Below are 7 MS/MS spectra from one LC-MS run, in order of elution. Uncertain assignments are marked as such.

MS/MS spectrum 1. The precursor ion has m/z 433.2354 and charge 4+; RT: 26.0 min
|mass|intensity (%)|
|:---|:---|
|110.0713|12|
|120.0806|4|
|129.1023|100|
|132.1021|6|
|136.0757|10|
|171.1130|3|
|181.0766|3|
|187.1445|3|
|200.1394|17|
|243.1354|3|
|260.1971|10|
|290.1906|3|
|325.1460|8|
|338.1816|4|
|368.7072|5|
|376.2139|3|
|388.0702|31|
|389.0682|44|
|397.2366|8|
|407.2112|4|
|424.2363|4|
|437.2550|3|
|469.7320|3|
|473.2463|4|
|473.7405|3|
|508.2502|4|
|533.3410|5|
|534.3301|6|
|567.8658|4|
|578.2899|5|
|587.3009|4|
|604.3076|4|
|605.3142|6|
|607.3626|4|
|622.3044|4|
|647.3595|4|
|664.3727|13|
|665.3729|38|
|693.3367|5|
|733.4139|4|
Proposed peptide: KSHIMAAKAVANTMRT, probable, 90%
Bonds covered: 4 of 15; Residues the ladder does not order: K1-V10, M14-T16
Fragment ions: {"immonium H": 110.07, "y6": 693.34, "y4": 508.25, "y3": 407.21, "y5": 622.30}

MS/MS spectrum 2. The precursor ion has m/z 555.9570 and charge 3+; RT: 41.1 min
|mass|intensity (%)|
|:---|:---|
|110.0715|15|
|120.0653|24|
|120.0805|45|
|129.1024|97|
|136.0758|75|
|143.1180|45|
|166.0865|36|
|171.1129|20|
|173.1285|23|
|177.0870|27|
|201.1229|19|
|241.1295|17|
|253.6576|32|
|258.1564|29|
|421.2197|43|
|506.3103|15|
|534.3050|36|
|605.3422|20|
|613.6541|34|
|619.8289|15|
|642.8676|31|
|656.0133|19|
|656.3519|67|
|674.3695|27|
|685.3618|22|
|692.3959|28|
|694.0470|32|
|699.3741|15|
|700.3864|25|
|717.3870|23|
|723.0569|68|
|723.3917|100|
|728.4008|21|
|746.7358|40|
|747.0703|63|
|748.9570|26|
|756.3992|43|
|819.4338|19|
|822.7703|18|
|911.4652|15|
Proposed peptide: AIRSAEGAPQKEVYF, probable, 90%
Bonds covered: 4 of 14; Residues the ladder does not order: A1-G7, P9-E12, V13-Y14
Fragment ions: {"immonium Y": 136.08, "immonium F": 120.08, "b8": 756.40, "y1": 166.09, "b7": 685.36, "a8": 728.40, "b12++": 619.83}

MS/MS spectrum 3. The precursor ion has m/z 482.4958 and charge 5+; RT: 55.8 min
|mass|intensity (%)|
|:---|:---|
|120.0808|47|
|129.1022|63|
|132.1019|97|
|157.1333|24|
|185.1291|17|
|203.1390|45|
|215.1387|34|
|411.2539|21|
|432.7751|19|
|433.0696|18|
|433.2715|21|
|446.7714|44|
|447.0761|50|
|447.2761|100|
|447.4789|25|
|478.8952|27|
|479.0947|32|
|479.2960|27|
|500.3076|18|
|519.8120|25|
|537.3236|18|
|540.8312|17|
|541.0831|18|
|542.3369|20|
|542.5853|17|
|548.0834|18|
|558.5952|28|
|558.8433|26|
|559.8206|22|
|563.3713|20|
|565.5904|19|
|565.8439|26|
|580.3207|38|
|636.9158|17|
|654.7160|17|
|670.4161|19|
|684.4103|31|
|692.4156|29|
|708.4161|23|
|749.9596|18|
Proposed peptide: ELGRAAKLAPEFAKRNVKLIAL, possible, 60%; alternatively other, possible, 40%
Fragment ions: {"y1": 132.10, "immonium F": 120.08, "y2": 203.14, "b9-H2O++": 446.77, "b6-H2O": 580.32, "a2": 215.14, "precursor-NH3^5": 479.09, "precursor-NH3^5 13C": 479.30, "precursor-H2O^5": 478.90, "b7-H2O": 708.42, "b11-H2O++": 559.82, "b8-H2O++": 411.25, "y10++": 563.37, "y13+++": 500.31, "y13++": 749.96, "y2-H2O": 185.13, "y11++": 636.92}

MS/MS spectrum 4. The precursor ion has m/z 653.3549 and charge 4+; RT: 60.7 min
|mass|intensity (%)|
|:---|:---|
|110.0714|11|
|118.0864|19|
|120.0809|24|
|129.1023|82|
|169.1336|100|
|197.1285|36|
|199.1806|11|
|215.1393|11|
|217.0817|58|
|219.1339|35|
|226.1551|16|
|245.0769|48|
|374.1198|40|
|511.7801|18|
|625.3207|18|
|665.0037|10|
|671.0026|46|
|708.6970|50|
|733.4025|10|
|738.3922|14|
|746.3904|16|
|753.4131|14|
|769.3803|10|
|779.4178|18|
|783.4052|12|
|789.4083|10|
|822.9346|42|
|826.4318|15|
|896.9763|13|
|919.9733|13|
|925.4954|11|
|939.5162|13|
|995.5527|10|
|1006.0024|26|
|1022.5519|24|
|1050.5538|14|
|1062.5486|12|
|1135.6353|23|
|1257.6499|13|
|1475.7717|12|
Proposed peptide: PVSVKPGEEVIPKDENGKILFDTV, probable, 90%
Bonds covered: 6 of 23; Residues the ladder does not order: P1-V2, S3-K5, P6-V10, P12-D22
Fragment ions: {"a2": 169.13, "b2": 197.13, "y2": 219.13, "immonium F": 120.08, "b10": 1022.55, "b11": 1135.64, "y1": 118.09, "b10++": 511.78, "internal PGEEVI": 625.32, "y19++": 1050.55, "y13++": 738.39, "y13": 1475.77}

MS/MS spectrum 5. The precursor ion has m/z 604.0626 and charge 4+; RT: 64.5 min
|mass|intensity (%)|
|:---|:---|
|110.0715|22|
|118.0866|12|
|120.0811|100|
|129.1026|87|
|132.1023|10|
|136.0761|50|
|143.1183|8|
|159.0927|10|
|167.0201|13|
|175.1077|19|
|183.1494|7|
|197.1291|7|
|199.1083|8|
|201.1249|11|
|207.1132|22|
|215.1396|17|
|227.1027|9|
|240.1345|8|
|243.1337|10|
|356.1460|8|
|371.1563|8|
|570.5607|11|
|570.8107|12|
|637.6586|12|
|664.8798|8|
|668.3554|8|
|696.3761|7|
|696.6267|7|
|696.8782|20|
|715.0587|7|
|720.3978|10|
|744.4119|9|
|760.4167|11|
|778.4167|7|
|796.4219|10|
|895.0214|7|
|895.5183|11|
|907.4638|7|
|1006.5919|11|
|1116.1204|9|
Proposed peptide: ELFLPEEYPM(+15.99)AAPKVRFMTK, probable, 85%; alternatively ELFLPEEYPMAAPKVRFM(+15.99)TK, unlikely, 5%
Too few site-determining ions to place the modification firmly.
Bonds covered: 6 of 19; Residues the ladder does not order: E1-L2, F3-L4, P9-A12, P13-K20
Fragment ions (best match): {"immonium F": 120.08, "y1-H2O": 129.10, "immonium Y": 136.08, "y12++": 696.88, "a2": 215.14, "y16+++": 637.66, "y8": 1006.59, "b2": 243.13, "internal PEE": 356.15, "y12-CH4SO++": 664.88, "internal AAP": 240.13, "y13++": 778.42, "y15++": 907.46}

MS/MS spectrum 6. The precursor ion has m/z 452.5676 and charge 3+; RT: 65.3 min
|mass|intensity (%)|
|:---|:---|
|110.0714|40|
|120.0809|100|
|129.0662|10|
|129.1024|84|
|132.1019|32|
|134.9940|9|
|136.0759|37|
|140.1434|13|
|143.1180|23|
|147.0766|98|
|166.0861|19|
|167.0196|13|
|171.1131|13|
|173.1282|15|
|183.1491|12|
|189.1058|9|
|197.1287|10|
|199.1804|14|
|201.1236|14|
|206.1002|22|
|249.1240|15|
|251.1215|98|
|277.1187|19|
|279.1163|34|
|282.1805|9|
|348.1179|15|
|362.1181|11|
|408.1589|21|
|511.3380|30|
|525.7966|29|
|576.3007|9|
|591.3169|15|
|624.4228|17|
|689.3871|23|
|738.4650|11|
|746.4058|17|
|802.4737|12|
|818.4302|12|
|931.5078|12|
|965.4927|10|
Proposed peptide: MFEIKKICCIGA, probable, 90%
Bonds covered: 3 of 11; Residues the ladder does not order: M1-F2, I4-I10, G11-A12
Fragment ions: {"immonium F": 120.08, "a2": 251.12, "y2": 147.08, "b2": 279.12, "b3": 408.16, "y9-NH3": 931.51, "y8-NH3": 818.43, "y2-H2O": 129.07}

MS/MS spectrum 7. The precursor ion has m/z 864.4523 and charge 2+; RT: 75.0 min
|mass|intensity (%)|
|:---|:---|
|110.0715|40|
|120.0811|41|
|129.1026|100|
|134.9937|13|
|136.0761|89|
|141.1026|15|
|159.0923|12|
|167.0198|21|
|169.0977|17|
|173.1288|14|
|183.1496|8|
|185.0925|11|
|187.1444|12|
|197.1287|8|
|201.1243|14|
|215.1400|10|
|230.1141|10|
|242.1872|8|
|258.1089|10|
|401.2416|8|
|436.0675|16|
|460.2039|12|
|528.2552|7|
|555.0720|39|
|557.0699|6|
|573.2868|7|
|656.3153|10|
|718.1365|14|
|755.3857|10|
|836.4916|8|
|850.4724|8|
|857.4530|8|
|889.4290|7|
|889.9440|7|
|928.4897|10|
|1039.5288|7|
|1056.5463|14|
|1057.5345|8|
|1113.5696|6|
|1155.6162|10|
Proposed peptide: TTQELVQAFTHAPATL, probable, 90%
Bonds covered: 6 of 15; Residues the ladder does not order: T1-E4, F9-A12, P13-L16
Fragment ions: {"immonium F": 120.08, "immonium H": 110.07, "y10": 1056.55, "b4": 460.20, "b2-H2O": 185.09, "y2-H2O": 215.14, "y9": 928.49, "y11": 1155.62, "y4": 401.24, "y8": 857.45, "y10-NH3": 1039.53, "b5": 573.29}

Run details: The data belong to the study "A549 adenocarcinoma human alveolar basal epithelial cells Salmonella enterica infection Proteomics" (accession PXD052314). The study's record names Escherichia coli and Homo sapiens. The sample: strain: A549; material: cells. Protease: none. The instrument was Orbitrap Exploris 480, and the fragmentation method was HCD.